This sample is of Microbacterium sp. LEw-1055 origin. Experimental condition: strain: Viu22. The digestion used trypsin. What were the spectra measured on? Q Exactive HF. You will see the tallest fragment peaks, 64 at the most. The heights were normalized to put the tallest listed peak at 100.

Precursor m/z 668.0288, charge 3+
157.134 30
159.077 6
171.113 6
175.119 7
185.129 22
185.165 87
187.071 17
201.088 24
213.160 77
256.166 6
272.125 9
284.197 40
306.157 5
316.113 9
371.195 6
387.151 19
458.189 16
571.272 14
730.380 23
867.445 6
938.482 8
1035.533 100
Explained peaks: 175.119 -> y1, 730.380 -> y7, 867.445 -> y8, 938.482 -> y9, 1035.533 -> y10, 213.160 -> b2, 284.197 -> b3, 185.165 -> a2, 157.134 -> AL-CO internal, 159.077 -> AD-CO internal, 171.113 -> VA internal, 185.129 -> AL internal, 187.071 -> AD internal, 201.088 -> AE internal, 256.166 -> ALA internal, 272.125 -> AEA internal, 306.157 -> PAH internal, 316.113 -> DAE internal, 371.195 -> ALAD internal, 387.151 -> ADAE internal
Interpretation: IVALADAEALPAHGEAVQAR
P(correct): 0.90
Precursor mass error: +0.1 ppm | Cleavages seen: 7 of 19 | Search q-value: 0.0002 | Residues the ladder does not order: I1-V2, L4-L10, G14-A19